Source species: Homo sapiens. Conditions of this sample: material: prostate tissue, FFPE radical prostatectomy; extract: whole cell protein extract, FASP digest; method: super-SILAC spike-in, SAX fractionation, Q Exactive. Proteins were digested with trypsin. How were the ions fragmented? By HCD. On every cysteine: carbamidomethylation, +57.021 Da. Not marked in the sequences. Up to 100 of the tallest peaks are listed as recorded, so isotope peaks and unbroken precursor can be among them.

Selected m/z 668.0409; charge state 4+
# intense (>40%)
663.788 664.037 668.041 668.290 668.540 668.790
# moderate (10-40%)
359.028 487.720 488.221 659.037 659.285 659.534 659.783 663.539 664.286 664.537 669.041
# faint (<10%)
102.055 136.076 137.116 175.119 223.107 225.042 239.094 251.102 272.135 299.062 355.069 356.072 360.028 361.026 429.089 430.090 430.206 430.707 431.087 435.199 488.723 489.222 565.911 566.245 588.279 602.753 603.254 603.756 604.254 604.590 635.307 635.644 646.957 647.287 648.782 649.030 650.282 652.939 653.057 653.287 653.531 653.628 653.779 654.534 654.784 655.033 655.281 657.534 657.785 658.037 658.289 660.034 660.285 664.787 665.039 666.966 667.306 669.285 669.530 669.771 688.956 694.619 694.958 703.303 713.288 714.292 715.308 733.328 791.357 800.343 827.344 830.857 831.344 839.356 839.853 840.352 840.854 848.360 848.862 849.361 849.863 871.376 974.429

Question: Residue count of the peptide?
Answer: It has 20 residues.

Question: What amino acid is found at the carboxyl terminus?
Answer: Arginine, written R.

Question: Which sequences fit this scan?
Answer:
1) RDYYDRGYDRGYDDRDYYSR (0.99)

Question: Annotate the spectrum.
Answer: imm. Y 136.076, y1 175.119, YS-CO internal 223.107, YS internal 251.102, b2 272.135, y6^2+ 430.206, y6^2+ 13C 430.707, b3 435.199, y7^2+ 487.720, y7^2+ 13C 488.221, y7^2+ 13C2 488.723, y7^2+ 13C3 489.222, b13^3+ 565.911, b13^3+ 13C 566.245, y4 588.279, b9^2+ 602.753, b9^2+ 13C 603.254, b9^2+ 13C2 603.756, b9^2+ 13C3 604.254, parent-H2O^4+ 663.539, parent-NH3^4+ 663.788, parent-NH3^4+ 13C 664.037, parent-NH3^4+ 13C2 664.286, parent-NH3^4+ 13C3 664.537, parent^4+ 668.041, parent^4+ 13C 668.290, parent^4+ 13C2 668.540, parent^4+ 13C3 668.790, b16^3+ 694.619, b16^3+ 13C 694.958, y5 703.303, b5 713.288, b5 13C 714.292, y11^2+ 733.328, b13-H2O^2+ 839.356, b13-H2O^2+ 13C 839.853, b13-H2O^2+ 13C2 840.352, b13-H2O^2+ 13C3 840.854, b13^2+ 848.360, b13^2+ 13C 848.862, b13^2+ 13C2 849.361, b13^2+ 13C3 849.863, y7 974.429

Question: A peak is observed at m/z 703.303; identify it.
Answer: Peak at m/z 703.303, assigned y5: the last 5 residues (DYYSR), charge 1+.

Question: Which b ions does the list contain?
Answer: b2, b3, b5, b9, b13 and b16.

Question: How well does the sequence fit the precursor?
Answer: The calculated value is m/z 668.0405, and the resulting error is +0.7 ppm.

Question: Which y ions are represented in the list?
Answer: y1, y4, y5, y6, y7 and y11.